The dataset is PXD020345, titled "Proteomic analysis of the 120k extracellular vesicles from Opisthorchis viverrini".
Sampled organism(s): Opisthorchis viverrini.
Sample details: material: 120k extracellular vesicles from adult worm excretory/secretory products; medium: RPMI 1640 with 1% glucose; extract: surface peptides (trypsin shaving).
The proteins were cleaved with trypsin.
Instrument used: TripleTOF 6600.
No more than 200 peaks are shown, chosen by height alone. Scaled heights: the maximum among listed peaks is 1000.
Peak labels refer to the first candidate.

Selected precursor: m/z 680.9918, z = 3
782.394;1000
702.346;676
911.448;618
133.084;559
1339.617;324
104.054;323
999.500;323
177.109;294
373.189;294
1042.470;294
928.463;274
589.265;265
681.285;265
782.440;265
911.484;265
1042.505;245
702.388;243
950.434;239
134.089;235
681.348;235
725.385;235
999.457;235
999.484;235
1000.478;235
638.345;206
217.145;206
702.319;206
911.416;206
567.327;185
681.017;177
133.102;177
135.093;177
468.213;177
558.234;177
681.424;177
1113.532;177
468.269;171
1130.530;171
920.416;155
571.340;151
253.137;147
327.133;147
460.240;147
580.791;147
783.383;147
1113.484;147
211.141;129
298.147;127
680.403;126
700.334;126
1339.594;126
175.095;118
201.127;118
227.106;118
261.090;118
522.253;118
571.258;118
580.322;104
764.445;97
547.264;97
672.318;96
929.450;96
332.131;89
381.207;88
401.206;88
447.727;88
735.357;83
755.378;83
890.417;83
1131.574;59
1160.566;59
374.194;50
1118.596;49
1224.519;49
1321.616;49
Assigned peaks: 381.21 is y3, 638.35 is y6, 725.39 is y7, 782.39 is y8, 911.45 is y9, 1042.51 is y10, 1113.53 is y11, 1339.62 is y13, 373.19 is b3, 589.27 is b5, 702.35 is b6, 999.48 is b9, 1130.53 is b10, 201.13 is y2-17, 1321.62 is y13-18, 890.42 is y17-17^2+, 571.26 is b5-18, 911.42 is b8-17, 1113.48 is b10-17, 261.09 is int ME, 104.05 is imm. M, 374.19 is b3 iso1
Candidate sequences:
1. MIQSELPEAMEGSAVSYAK (prob. 99%)
Modified residues: none | Chemical formula: C87H141N21O31S2 | Monoisotopic mass: 2039.9544 Da | Mass error: -0.4 ppm | Bond coverage: 10 of 18 | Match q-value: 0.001 | Organism: Opisthorchis viverrini | Order not fixed by the main ion series: M1-Q3, S4-E5, P7-E8, A14-S16, Y17-K19